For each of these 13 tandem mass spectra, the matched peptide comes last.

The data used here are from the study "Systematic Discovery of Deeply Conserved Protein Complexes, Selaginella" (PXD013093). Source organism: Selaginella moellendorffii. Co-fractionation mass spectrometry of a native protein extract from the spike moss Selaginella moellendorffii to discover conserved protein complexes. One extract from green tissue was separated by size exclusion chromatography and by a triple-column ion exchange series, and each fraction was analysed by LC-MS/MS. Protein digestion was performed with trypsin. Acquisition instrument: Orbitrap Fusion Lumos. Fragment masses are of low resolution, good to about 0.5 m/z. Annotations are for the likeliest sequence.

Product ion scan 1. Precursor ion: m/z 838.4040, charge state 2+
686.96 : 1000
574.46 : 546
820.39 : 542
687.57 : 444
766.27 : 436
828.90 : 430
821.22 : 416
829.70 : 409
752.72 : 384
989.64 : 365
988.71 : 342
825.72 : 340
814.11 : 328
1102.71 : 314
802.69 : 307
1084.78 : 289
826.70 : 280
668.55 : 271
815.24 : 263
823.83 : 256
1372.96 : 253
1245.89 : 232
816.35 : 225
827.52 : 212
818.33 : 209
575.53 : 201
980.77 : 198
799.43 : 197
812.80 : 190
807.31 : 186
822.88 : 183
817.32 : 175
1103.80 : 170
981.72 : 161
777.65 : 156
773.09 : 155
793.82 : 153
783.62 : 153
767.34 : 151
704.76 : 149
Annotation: y5 574.46, y5 isotope 575.53, y12²⁺ 686.96, y6 687.57, y13²⁺ 752.72, y7 802.69, p-H2O²⁺ 828.90, y8 988.71, b9 989.64, b10 1102.71, b10 isotope 1103.80, y12 1372.96
Best candidate: ATMPESAWDIPTTQK
Assignment confidence: probable, 90%
PTMs: none; Monoisotopic mass: 1674.7923 Da; Precursor mass error: +0.7 ppm

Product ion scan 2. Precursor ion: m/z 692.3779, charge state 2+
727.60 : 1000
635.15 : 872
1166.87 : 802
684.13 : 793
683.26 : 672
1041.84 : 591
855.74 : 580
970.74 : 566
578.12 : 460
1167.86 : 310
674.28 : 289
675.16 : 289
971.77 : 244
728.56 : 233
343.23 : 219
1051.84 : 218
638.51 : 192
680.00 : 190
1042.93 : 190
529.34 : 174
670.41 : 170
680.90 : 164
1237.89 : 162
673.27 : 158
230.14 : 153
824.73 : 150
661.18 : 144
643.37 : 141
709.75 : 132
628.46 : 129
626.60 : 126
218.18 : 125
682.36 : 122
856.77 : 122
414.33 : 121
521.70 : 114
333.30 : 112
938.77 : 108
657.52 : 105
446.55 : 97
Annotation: y2 218.18, b2 230.14, y3 333.30, b3 343.23, b4 414.33, y4 446.55, y10²⁺ 521.70, b5 529.34, y11²⁺ 578.12, y12²⁺ 635.15, b6 657.52, p-H2O²⁺ 683.26, y7 727.60, y7 isotope 728.56, y8 855.74, y8 isotope 856.77, b9 938.77, y9 970.74, y9 isotope 971.77, y10 1041.84, y10 isotope 1042.93, b10 1051.84, b11 1166.87, b11 isotope 1167.86, b12 1237.89
Best candidate: DNLADKPALIDAK
Assignment confidence: confident, 99%
PTMs: none; Monoisotopic mass: 1382.7405 Da; Precursor mass error: +0.5 ppm

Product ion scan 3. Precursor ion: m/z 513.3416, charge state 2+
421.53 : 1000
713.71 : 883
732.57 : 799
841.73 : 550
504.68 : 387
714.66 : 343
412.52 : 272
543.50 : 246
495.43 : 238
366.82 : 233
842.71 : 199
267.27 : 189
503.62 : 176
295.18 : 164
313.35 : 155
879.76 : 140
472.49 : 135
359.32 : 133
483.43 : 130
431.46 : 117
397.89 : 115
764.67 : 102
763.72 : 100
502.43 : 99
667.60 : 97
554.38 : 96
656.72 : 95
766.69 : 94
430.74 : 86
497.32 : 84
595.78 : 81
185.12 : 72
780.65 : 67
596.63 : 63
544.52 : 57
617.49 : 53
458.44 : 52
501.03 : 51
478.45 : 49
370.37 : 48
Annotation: b3 313.35, y3 359.32, b4 370.37, y8²⁺ 421.53, y4 472.49, b5 483.43, p-H2O²⁺ 504.68, y5 543.50, y5 isotope 544.52, b6 554.38, y6 656.72, b7 667.60, y7 713.71, y7 isotope 714.66, b8 766.69, y8 841.73, y8 isotope 842.71, b9 879.76
Best candidate: ALQGLALVLK
Assignment confidence: confident, 99%
PTMs: none; Monoisotopic mass: 1024.6645 Da; Precursor mass error: +4.1 ppm

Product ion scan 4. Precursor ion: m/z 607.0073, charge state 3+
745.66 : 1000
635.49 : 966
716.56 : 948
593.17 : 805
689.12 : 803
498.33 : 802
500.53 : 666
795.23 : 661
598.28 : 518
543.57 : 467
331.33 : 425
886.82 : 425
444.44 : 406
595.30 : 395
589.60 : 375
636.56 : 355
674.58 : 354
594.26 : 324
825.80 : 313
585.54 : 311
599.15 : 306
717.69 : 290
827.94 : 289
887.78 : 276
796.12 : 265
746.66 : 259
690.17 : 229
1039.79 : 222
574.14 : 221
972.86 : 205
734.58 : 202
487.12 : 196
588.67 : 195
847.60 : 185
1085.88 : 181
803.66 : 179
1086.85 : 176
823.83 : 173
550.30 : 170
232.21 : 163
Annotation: b9²⁺ 487.12, b10²⁺ 543.57, b11²⁺ 593.17, y6 635.49, y6 isotope 636.56, b12²⁺ 674.58, y7 734.58, y8 847.60, b9 972.86, b10 1085.88
Best candidate: VALSIDLLM[+15.9949]LVYNPGGK
Assignment confidence: probable, 90%
PTMs: oxidation on M9; Monoisotopic mass: 1817.9961 Da; Precursor mass error: +2.2 ppm

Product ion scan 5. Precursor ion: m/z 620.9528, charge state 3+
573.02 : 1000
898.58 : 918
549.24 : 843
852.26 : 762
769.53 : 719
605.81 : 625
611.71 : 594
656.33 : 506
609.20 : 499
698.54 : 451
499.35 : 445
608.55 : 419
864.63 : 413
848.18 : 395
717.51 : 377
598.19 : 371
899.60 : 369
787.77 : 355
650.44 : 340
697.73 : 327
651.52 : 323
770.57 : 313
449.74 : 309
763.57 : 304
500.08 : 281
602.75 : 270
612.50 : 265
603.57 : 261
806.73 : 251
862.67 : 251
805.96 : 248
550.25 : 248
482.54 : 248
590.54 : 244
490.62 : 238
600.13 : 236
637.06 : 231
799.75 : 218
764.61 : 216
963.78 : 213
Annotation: b9²⁺ 482.54, y8-H2O²⁺ 490.62, y8²⁺ 499.35, y9²⁺ 573.02, y10²⁺ 637.06, b7 717.51, y6 769.53, y6 isotope 770.57, y13²⁺ 787.77, y14²⁺ 852.26, b8 864.63, y7 898.58, y7 isotope 899.60, b9 963.78
Best candidate: SAESTLQFVEGM[+15.9949]QFDR
Assignment confidence: probable, 90%
PTMs: oxidation on M12; Monoisotopic mass: 1859.8360 Da; Precursor mass error: +0.3 ppm

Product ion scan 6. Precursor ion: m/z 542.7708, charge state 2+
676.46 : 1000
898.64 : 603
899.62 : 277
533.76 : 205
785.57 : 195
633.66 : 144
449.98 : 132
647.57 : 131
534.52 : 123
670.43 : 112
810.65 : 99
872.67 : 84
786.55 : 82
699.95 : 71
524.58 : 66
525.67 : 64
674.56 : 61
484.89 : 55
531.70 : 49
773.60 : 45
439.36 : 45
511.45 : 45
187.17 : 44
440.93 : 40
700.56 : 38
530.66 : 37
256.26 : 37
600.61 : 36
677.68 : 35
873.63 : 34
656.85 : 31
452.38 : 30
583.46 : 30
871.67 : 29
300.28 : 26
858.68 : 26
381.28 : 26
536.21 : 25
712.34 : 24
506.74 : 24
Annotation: b2 187.17, b3 300.28, y3 381.28, y8²⁺ 449.98, y4 452.38, p-H2O²⁺ 533.76, y5 583.46, b6 633.66, y6 670.43, a7 676.46, y7 785.57, y7 isotope 786.55, y8 898.64, y8 isotope 899.62
Best candidate: SVIDSMAYAK
Assignment confidence: confident, 99%
PTMs: none; Monoisotopic mass: 1083.5270 Da; Precursor mass error: +0.0 ppm

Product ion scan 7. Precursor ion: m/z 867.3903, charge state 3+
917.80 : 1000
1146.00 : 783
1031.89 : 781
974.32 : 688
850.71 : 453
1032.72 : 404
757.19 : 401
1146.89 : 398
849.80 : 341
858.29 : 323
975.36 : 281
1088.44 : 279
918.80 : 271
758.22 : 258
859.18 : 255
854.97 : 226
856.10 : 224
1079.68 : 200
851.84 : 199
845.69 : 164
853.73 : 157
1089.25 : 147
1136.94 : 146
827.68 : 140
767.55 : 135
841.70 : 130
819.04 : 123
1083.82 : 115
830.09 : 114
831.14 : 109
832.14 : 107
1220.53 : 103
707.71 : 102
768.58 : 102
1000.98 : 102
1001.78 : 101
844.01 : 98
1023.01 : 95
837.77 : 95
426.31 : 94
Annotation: b3 426.31, b20³⁺ 757.19, b6 767.55, y17²⁺ 917.80, y18²⁺ 974.32, y19²⁺ 1031.89, y20²⁺ 1088.44, y21²⁺ 1146.00, y11 1220.53
Best candidate: YFDLDLTPANDDHPSHDVSEGQK
Assignment confidence: probable, 90%
PTMs: none; Monoisotopic mass: 2599.1463 Da; Precursor mass error: +1.1 ppm

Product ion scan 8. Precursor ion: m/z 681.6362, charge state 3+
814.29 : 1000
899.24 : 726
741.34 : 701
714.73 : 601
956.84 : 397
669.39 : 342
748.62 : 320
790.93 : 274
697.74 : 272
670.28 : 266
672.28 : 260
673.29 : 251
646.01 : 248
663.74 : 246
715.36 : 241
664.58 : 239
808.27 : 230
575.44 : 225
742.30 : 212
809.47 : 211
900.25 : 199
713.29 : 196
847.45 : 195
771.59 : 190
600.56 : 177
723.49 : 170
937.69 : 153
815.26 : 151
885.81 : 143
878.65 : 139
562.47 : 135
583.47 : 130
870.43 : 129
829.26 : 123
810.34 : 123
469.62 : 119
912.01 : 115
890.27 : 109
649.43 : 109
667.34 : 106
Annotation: y5 713.29, y12²⁺ 748.62, y6 814.29, y6 isotope 815.26, y14²⁺ 870.43, y15²⁺ 899.24, y16²⁺ 956.84
Best candidate: MDGLMATHDQETLDYFR
Assignment confidence: probable, 90%
PTMs: none; Monoisotopic mass: 2041.8874 Da; Precursor mass error: -0.3 ppm

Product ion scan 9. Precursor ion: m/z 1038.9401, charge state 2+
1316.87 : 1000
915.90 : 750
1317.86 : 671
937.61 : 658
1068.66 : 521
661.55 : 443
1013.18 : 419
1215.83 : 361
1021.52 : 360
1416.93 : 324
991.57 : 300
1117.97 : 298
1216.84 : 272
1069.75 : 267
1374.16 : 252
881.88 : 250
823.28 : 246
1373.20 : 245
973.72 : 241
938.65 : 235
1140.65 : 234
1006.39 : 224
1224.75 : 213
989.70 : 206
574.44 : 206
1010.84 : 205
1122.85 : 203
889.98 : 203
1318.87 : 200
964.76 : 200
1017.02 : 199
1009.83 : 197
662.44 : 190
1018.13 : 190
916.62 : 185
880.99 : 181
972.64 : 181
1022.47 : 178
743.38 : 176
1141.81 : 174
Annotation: y5 574.44, y6 661.55, b7 662.44, b8-H2O 743.38, y8 937.61, y8 isotope 938.65, b10-H2O 991.57, y9 1068.66, y9 isotope 1069.75, b11 1140.65, b11 isotope 1141.81, y10 1215.83, y10 isotope 1216.84, y11 1316.87, y11 isotope 1317.86, b13 1416.93
Best candidate: ADDGSDTVTFMFESPSQDK
Assignment confidence: probable, 90%
PTMs: none; Monoisotopic mass: 2075.8630 Da; Precursor mass error: +1.3 ppm

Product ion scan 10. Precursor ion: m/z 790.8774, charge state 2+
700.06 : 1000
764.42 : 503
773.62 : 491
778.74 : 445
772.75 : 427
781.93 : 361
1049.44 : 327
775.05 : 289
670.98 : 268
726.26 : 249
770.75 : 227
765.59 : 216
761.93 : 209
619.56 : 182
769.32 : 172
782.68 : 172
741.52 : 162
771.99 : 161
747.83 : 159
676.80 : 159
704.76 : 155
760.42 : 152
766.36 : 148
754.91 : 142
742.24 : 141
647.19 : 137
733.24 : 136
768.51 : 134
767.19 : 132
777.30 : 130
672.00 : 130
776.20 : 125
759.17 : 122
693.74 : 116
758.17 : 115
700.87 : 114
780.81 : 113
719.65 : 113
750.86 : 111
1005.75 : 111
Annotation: y13²⁺ 741.52, p-H2O²⁺ 781.93
Best candidate: VEDDSNIDKDVFGK
Assignment confidence: probable, 90%
PTMs: none; Monoisotopic mass: 1579.7366 Da; Precursor mass error: +2.3 ppm

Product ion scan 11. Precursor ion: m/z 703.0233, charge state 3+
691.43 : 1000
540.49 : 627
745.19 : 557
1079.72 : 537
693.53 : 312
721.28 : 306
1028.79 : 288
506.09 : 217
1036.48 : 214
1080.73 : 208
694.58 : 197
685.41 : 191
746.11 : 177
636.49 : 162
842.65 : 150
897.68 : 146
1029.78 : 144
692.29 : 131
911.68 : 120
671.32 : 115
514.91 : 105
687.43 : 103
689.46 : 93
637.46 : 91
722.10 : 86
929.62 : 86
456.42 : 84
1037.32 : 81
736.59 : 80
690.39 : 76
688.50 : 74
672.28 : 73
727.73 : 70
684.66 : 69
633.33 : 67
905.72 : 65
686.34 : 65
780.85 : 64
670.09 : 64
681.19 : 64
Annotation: b10-H2O²⁺ 506.09, b10²⁺ 514.91, y11²⁺ 540.49, y13²⁺ 633.33, y6 636.49, y14-H2O²⁺ 681.19, y7-H2O 689.46, b15-H2O²⁺ 727.73, b15²⁺ 736.59, b8 842.65, b9-H2O 911.68, b9 929.62, b10 1028.79, b10 isotope 1029.78, y11 1079.72, y11 isotope 1080.73
Best candidate: GTDKDVLISVPSSTASSTDAR
Assignment confidence: probable, 90%
PTMs: none; Monoisotopic mass: 2106.0441 Da; Precursor mass error: +1.9 ppm

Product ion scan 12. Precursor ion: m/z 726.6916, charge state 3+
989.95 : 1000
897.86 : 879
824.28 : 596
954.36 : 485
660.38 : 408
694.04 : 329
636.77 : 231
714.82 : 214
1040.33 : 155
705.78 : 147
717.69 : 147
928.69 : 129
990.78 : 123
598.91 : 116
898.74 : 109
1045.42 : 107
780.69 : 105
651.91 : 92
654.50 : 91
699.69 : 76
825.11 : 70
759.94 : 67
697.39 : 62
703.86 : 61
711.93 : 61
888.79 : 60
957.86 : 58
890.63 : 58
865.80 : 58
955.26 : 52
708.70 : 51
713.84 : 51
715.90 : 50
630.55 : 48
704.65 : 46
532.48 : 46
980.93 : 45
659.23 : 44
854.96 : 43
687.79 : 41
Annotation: y15³⁺ 598.91, b12-H2O²⁺ 651.91, y17³⁺ 660.38, y18³⁺ 694.04, b13²⁺ 717.69, y13²⁺ 780.69, b15²⁺ or y14²⁺ 824.28, y15²⁺ 897.86, y16²⁺ 954.36, y17²⁺ 989.95, y18²⁺ 1040.33
Best candidate: VTALM[+15.9949]SDQIDDDLDVDKLR
Assignment confidence: probable, 90%
PTMs: oxidation on M5; Monoisotopic mass: 2177.0522 Da; Precursor mass error: +0.4 ppm

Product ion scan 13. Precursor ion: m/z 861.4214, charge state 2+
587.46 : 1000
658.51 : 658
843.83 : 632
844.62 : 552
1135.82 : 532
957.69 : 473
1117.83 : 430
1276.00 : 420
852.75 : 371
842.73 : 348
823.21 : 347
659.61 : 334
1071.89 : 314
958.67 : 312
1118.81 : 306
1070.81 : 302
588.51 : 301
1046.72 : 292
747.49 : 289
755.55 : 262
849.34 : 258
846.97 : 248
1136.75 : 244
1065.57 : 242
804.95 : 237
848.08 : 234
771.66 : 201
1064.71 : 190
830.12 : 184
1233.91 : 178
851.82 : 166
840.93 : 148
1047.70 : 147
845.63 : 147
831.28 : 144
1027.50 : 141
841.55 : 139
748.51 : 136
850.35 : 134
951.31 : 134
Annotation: y7 587.46, y7 isotope 588.51, y8 658.51, y8 isotope 659.61, b8-H2O 747.49, b8-H2O isotope 748.51, y9 771.66, y10 842.73, p-H2O²⁺ 852.75, y11 957.69, y11 isotope 958.67, b11-H2O 1046.72, b11-H2O isotope 1047.70, b11 1064.71, y12 1070.81, b12 1135.82, b12 isotope 1136.75, y13 1233.91
Best candidate: GTDGGTYIDALAPGGSAAK
Assignment confidence: probable, 90%
PTMs: none; Monoisotopic mass: 1720.8268 Da; Precursor mass error: +0.8 ppm